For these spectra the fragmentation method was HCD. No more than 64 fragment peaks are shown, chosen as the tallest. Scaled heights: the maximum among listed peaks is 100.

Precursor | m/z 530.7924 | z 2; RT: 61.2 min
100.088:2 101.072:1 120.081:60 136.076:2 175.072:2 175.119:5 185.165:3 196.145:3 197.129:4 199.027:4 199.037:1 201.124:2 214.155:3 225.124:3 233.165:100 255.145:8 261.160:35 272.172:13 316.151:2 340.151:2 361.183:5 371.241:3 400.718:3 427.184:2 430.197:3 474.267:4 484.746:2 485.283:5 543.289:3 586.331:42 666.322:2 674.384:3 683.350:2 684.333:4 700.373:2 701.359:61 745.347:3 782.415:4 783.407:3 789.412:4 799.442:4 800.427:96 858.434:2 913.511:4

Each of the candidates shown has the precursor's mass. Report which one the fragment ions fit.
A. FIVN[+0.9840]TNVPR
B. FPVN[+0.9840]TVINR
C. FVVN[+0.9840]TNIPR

Option A. Matched b and y ions stand at 11 for A, 2 for B and 4 for C.

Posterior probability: 0.99
Assignments:
233.165 → a2
800.427 → y7
701.359 → y6
120.081 → immonium F
586.331 → y5
261.160 → b2
272.172 → y2
255.145 → y2-NH3
485.283 → y4
175.119 → y1
789.412 → b7
197.129 → VP internal
782.415 → y7-H2O
684.333 → y6-NH3
913.511 → y8
371.241 → y3
430.197 → VN[+0.9840]TN internal
400.718 → y7(2+)
783.407 → y7-NH3
683.350 → y6-H2O
316.151 → VN[+0.9840]T internal